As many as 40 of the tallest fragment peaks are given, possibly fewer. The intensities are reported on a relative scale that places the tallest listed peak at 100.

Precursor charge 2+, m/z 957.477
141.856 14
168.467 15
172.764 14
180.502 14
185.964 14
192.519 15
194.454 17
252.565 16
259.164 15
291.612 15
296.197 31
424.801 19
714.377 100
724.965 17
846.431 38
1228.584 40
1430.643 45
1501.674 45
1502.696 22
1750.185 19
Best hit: ITVVASDGNDVEPVEVDR (prob. 0.60)
Measured neutral mass: 1912.939 Da
Annotated peaks: 714.38 = y6, 1228.58 = y11, 1430.64 = y13 +SD, 1501.67 = y14 +A, 296.20 = b3-H2O

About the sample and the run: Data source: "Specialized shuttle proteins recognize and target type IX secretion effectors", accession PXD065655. Taxonomy: Flavobacterium johnsoniae. Recorded for this sample: strain: CJ1827 (streptomycin-resistant derivative of ATCC 17061); material: cell lysate; medium: Casitone Yeast Extract (CYE); extract: anti-GFP co-immunoprecipitation after DSSO cross-linking. Protease used: trypsin. Instrument = Q Exactive Plus. Fragment peaks have been charge-reduced to 1+ wherever their charge could be determined.